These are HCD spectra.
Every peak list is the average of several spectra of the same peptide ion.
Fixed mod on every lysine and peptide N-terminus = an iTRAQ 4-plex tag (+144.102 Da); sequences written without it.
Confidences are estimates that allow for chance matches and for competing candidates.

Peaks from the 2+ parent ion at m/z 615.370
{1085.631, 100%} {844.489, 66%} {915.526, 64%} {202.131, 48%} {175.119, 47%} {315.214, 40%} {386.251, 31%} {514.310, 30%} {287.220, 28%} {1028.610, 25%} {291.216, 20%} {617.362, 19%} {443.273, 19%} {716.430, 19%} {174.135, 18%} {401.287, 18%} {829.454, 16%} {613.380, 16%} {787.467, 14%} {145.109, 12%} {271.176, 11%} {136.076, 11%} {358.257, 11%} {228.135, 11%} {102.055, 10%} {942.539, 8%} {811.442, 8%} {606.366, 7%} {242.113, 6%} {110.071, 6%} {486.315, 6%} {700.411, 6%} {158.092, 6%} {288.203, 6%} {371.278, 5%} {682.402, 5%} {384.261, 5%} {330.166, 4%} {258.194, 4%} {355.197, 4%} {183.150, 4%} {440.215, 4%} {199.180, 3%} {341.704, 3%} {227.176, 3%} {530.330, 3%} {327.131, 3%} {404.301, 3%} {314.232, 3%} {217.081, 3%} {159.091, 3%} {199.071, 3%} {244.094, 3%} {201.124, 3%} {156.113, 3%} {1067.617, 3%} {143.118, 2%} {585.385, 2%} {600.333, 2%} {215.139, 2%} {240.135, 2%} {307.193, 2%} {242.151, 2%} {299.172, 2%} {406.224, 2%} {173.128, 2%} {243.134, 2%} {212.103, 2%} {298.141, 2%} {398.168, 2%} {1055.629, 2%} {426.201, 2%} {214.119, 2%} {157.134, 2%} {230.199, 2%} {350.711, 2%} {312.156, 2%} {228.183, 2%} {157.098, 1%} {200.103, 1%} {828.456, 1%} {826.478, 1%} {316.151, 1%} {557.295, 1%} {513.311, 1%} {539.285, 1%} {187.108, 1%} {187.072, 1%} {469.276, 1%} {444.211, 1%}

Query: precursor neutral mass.
First m/z − 1.00728, then × 2: 1228.725 Da.

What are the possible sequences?
GLAGAVSELLR
Reliability: 99%

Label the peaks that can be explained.
844.49 = y8, 915.53 = y9, 202.13 = b1, 175.12 = y1, 315.21 = b2, 386.25 = b3, 514.31 = b5, 287.22 = a2, 1028.61 = y10, 617.36 = y5, 443.27 = b4, 716.43 = y6, 174.14 = a1, 401.29 = y3, 829.45 = b8, 613.38 = b6, 787.47 = y7, 145.11 = tag ion, 271.18 = y2-NH3, 358.26 = a3, 228.14 = int. GAV, 102.06 = immonium E, 942.54 = b9, 811.44 = b8-H2O, 606.37 = parent-H2O²⁺, 486.32 = a5, 700.41 = b7, 158.09 = y1-NH3, 288.20 = y2, 682.40 = b7-H2O, 384.26 = y3-NH3, 330.17 = int. SEL, 199.18 = int. LL-CO, 227.18 = int. LL, 530.33 = y4, 217.08 = int. SE, 199.07 = int. SE-H2O, 585.39 = a6, 600.33 = y5-NH3, 215.14 = int. EL-CO, 242.15 = int. LAG, 299.17 = int. AGAV, 243.13 = int. EL, 298.14 = int. VSE-H2O, 1055.63 = b10, 312.16 = int. SEL-H2O, 200.10 = int. AGA, 826.48 = y8-H2O, 316.15 = int. VSE, 187.11 = int. VS

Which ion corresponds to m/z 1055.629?
m/z 1055.629, ion b10, the first 10 residues (GLAGAVSELL), charge 1+.